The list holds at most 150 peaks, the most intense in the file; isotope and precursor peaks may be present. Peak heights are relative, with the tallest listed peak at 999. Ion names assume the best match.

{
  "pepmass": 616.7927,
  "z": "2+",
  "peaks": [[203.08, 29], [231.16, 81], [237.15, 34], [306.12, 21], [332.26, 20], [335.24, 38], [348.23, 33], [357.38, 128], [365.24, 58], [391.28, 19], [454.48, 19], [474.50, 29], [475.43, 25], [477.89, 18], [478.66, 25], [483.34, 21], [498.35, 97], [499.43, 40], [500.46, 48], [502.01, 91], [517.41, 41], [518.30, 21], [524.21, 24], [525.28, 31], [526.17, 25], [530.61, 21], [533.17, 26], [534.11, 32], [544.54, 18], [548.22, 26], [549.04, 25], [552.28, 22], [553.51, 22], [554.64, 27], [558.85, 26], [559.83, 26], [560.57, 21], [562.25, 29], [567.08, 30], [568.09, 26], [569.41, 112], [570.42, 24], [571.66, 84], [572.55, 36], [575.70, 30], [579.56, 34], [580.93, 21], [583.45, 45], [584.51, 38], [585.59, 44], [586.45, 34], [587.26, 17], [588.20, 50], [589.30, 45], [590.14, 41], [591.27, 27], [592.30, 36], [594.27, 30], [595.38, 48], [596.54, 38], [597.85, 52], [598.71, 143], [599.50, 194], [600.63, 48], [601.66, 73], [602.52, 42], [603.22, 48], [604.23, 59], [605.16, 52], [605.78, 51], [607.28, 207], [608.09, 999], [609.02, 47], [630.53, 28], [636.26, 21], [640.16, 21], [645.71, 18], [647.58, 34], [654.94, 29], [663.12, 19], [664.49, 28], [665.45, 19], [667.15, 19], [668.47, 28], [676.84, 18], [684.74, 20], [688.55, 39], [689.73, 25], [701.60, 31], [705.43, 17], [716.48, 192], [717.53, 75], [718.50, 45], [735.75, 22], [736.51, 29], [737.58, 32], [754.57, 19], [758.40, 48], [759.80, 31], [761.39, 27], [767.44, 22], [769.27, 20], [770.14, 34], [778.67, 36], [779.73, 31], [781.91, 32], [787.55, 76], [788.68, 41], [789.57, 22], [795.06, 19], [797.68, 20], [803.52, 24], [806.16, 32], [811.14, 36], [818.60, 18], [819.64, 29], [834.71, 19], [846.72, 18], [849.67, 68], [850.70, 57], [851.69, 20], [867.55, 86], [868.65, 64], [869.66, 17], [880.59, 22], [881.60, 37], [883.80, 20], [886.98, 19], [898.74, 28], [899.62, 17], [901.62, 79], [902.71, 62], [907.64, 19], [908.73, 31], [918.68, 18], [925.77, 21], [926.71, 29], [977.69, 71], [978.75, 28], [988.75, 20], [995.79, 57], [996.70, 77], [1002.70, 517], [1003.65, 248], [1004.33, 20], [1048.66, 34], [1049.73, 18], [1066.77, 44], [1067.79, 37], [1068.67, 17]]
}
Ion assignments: 335.24 y3, 498.35 y4, 569.41 y5, 716.48 y6, 787.55 y7, 901.62 y8, 1002.70 y9, 502.01 y9 2+, 231.16 b2, 517.41 b5, 664.49 b6, 608.09 p-H2O 2+, 499.43 y4 isotope, 570.42 y5 isotope, 717.53 y6 isotope, 788.68 y7 isotope, 1003.65 y9 isotope
Candidate: TETNAFAYSTK (confidence 99%)
Mods: none | Formula: C54H81N13O20 | Monoisotopic mass: 1231.5721 Da | Mass error: -1.0 ppm | Explained intensity: 37% | Cleavages seen: 7 of 10 | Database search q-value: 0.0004 | Precursor neutral mass: 1231.571 Da | Order not fixed by the main ion series: T1-E2, S9-K11

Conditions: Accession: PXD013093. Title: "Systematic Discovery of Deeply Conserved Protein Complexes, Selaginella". This one is from Selaginella moellendorffii. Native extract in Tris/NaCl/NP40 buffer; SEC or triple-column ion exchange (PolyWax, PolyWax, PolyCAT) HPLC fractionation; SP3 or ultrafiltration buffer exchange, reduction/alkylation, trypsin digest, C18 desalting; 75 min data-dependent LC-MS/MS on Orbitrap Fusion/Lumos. The sample: run type: fraction series; material: green tissue; extract: native protein extract, size exclusion chromatography; fraction: SEC fraction 05. The proteins underwent trypsin digestion. Mass spectrometer used: Orbitrap Fusion Lumos. The fragment scans are low resolution (about ±0.5 m/z).